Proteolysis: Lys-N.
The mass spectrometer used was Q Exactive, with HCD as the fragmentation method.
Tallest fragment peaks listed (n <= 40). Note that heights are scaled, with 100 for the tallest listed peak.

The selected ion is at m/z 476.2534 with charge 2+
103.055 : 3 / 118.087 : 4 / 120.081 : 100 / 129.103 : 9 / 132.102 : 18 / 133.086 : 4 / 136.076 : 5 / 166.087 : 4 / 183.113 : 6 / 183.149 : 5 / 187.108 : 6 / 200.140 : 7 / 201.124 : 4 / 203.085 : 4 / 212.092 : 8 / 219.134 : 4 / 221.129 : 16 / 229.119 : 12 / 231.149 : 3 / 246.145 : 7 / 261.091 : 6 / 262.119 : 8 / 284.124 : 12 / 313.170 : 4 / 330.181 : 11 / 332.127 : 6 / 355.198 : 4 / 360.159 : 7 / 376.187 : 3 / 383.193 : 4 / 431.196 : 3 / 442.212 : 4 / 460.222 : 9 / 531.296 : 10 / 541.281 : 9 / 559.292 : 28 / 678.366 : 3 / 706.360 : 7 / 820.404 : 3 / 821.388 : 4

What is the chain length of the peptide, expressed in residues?
8 residues.

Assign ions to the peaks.
120.081 → immonium F
132.102 → y1
183.113 → b2-NH3
200.140 → b2
203.085 → internal AM
229.119 → y2-NH3
246.145 → y2
261.091 → internal ME
262.119 → internal FN
313.170 → b3-H2O
332.127 → internal AME
360.159 → internal MEV
376.187 → y3-NH3
431.196 → internal AMEV
442.212 → b4-H2O
460.222 → b4
531.296 → a5
541.281 → b5-H2O
559.292 → b5
678.366 → a6
706.360 → b6
820.404 → b7

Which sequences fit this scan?
KAMEVFNL, very high

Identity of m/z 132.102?
The ion y1 gives the peak at m/z 132.102; it corresponds to the last residue (L), charge 1+.

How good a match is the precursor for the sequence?
The theoretical value, m/z 476.2520, yields a relative error of +2.8 ppm.

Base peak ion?
Ion: immonium F. m/z: 120.081. Corresponds to the immonium ion of phenylalanine.

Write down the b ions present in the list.
b2, b4, b5, b6 and b7.